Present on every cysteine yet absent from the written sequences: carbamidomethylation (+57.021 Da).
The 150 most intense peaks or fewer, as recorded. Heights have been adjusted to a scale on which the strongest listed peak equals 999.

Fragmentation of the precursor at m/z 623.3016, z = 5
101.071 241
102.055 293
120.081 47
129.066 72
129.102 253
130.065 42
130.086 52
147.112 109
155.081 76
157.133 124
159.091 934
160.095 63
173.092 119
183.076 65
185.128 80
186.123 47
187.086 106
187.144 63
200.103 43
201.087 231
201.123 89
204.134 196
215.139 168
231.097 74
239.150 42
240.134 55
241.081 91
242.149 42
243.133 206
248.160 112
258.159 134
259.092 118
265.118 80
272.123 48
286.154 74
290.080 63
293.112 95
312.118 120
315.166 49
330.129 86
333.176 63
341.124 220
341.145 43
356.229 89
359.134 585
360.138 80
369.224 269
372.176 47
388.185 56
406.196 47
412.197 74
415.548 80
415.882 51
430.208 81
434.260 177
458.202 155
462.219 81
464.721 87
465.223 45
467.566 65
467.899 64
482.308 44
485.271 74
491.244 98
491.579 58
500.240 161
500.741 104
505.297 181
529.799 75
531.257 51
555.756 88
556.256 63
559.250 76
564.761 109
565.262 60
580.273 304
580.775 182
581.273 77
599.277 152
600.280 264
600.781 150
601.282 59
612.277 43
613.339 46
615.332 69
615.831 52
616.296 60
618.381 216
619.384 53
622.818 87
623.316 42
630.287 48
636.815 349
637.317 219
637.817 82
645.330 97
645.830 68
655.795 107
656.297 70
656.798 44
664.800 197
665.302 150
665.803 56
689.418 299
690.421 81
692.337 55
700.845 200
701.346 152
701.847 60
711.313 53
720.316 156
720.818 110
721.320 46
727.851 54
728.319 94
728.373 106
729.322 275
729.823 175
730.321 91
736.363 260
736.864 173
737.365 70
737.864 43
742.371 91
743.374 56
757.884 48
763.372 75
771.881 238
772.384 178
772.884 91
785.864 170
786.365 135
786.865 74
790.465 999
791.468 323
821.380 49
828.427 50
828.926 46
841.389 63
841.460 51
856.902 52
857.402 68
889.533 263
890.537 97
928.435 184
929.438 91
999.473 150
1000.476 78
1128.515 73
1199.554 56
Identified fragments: 147.112 (y1 +K), 204.134 (y2 +G), 333.176 (y3 +E), 462.219 (y4 +E), 599.277 (y5 +H), 728.319 (y6 +E), 928.435 (y8 +SL), 464.721 (y8 2+), 999.473 (y9 +A), 500.240 (y9 2+), 1128.515 (y10 +E), 564.761 (y10 2+), 1199.554 (y11 +A), 600.280 (y11 2+), 664.800 (y12 2+ +E), 729.322 (y13 2+ +E), 785.864 (y14 2+ +L), 821.380 (y15 2+ +A), 856.902 (y16 2+ +A), 356.229 (b3 +KQV), 485.271 (b4 +E), 742.371 (b6 +QE), 580.273 (b9 2+ +KCE), 636.815 (b10 2+ +L), 700.845 (b11 2+ +Q), 467.566 (b11 3+), 736.363 (b12 2+ +A), 491.244 (b12 3+), 771.881 (b13 2+ +A), 828.427 (b14 2+ +L), 129.102 (y1-H2O), 130.086 (y1-NH3), 186.123 (y2-H2O), 315.166 (y3-H2O), 412.197 (y7-H2O 2+), 555.756 (y10-H2O 2+), 655.795 (y12-H2O 2+), 720.316 (y13-H2O 2+), 239.150 (b2-H2O), 240.134 (b2-NH3), 120.081 (b2-H2O 2+), 692.337 (b11-NH3 2+), 727.851 (b12-NH3 2+), 763.372 (b13-NH3 2+), 272.123 (int(AEA)), 312.118 (int(EEA-H2O)), 330.129 (int(EEA)), 372.176 (int(LEE)), 531.257 (int(KCEL)), 101.071 (Q immonium), 102.055 (E immonium), 465.223 (y8 2+ 13C), 467.899 (b11 3+ 13C), 491.579 (b12 3+ 13C), 500.741 (y9 2+ 13C), 556.256 (y10-H2O 2+ 13C), 565.262 (y10 2+ 13C), 580.775 (b9 2+ 13C), 581.273 (b9 2+ 13C2), 600.781 (y11 2+ 13C), 601.282 (y11 2+ 13C2), 637.317 (b10 2+ 13C), 637.817 (b10 2+ 13C2), 656.297 (y12-H2O 2+ 13C), 656.798 (y12-H2O 2+ 13C2), 665.302 (y12 2+ 13C), 665.803 (y12 2+ 13C2), 701.346 (b11 2+ 13C), 701.847 (b11 2+ 13C2), 720.818 (y13-H2O 2+ 13C), 721.320 (y13-H2O 2+ 13C2), 729.823 (y13 2+ 13C), 730.321 (y13 2+ 13C2), 736.864 (b12 2+ 13C), 737.365 (b12 2+ 13C2), 737.864 (b12 2+ 13C3), 743.374 (b6 13C), 772.384 (b13 2+ 13C), 772.884 (b13 2+ 13C2), 786.365 (y14 2+ 13C), 786.865 (y14 2+ 13C2), 828.926 (b14 2+ 13C), 857.402 (y16 2+ 13C), 929.438 (y8 13C), 1000.476 (y9 13C)
Sequence: KQVEQEKCELQAALEEAEASLEHEEGK
Est. probability: 50%
Not ruled out: KQVEQEKCEIQAALEEAEASLEHEEGK - 50%

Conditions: Organism of origin: Homo sapiens. Experimental condition: method: strong cation exchange fractionation; extract: strong cation exchange peptide fraction; fraction: SCX fraction 5. Protein digestion was performed with trypsin. Fragmentation technique: HCD.